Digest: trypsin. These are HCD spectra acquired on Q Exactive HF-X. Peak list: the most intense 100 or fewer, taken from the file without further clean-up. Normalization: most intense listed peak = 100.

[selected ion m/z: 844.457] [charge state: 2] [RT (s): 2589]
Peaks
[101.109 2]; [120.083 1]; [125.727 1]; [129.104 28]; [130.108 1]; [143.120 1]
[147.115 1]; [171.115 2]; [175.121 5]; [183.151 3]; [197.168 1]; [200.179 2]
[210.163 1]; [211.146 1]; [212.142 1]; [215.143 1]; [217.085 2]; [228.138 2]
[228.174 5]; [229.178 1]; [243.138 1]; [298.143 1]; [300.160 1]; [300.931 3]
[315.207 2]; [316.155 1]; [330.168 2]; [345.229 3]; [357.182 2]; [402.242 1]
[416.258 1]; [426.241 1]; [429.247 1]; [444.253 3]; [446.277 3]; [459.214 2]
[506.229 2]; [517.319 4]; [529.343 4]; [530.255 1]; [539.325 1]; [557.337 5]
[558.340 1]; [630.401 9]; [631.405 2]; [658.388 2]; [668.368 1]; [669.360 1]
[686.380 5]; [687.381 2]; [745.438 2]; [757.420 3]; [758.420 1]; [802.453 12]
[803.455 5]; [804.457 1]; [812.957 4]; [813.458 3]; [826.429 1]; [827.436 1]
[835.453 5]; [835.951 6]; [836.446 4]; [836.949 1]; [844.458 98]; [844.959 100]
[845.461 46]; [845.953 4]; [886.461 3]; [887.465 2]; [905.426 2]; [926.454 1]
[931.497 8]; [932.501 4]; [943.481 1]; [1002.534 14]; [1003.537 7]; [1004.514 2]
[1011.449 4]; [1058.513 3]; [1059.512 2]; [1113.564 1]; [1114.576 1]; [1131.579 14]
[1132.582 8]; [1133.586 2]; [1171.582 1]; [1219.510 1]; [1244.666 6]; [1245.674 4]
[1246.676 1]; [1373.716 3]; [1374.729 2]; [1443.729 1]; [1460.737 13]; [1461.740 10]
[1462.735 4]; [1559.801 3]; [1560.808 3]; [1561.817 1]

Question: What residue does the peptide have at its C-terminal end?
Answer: R = arginine.

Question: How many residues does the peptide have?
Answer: Its length is 16 residues.

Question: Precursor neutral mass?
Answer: Taking the proton mass 1.00728 off the m/z and then multiplying by 2 gives 1686.899 Da.

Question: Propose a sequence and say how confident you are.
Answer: KVSELEAEGDIATGIR (prob. 99%)

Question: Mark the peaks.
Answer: 101.109 (a1) | 143.120 (int(GI-CO)) | 171.115 (int(GI)) | 175.121 (y1) | 200.179 (a2) | 210.163 (b2-H2O) | 211.146 (b2-NH3) | 215.143 (int(EL-CO)) | 217.085 (int(SE)) | 228.174 (b2) | 229.178 (b2 13C) | 243.138 (int(EL)) | 298.143 (int(VSE-H2O)) | 300.160 (int(DIA)) | 315.207 (b3) | 316.155 (int(VSE)) | 330.168 (int(SEL)) | 345.229 (y3) | 357.182 (int(GDIA)) | 416.258 (a4) | 426.241 (b4-H2O) | 429.247 (y4-NH3) | 444.253 (b4) | 446.277 (y4) | 459.214 (int(SELE)) | 517.319 (y5) | 529.343 (a5) | 539.325 (b5-H2O) | 557.337 (b5) | 558.340 (b5 13C) | 630.401 (y6) | 631.405 (y6 13C) | 658.388 (a6) | 668.368 (b6-H2O) | 669.360 (b6-NH3) | 686.380 (b6) | 687.381 (b6 13C) | 745.438 (y7) | 757.420 (b7) | 758.420 (b7 13C) | 802.453 (y8) | 803.455 (y8 13C) | 804.457 (y8 13C2) | 835.453 (prec-H2O++) | 835.951 (prec-NH3++) | 836.446 (prec-NH3++ 13C) | 836.949 (prec-NH3++ 13C2) | 844.458 (prec++) | 844.959 (prec++ 13C) | 845.461 (prec++ 13C2) | 886.461 (b8) | 887.465 (b8 13C) | 926.454 (b9-NH3) | 931.497 (y9) | 932.501 (y9 13C) | 943.481 (b9) | 1002.534 (y10) | 1003.537 (y10 13C) | 1058.513 (b10) | 1059.512 (b10 13C) | 1113.564 (y11-H2O) | 1114.576 (y11-H2O 13C) | 1131.579 (y11) | 1132.582 (y11 13C) | 1133.586 (y11 13C2) | 1244.666 (y12) | 1245.674 (y12 13C) | 1246.676 (y12 13C2) | 1373.716 (y13) | 1374.729 (y13 13C) | 1443.729 (y14-NH3) | 1460.737 (y14) | 1461.740 (y14 13C) | 1462.735 (y14 13C2) | 1559.801 (y15) | 1560.808 (y15 13C) | 1561.817 (y15 13C2)

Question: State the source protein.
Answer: Chaperonin GroEL (groL, A0AAW9JW03, Carnobacterium maltaromaticum), residues 423 to 438.

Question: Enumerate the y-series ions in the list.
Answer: y1, y3, y4, y5, y6, y7, y8, y9, y10, y11, y12, y13, y14 and y15.

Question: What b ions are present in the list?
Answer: b2, b3, b4, b5, b6, b7, b8, b9 and b10.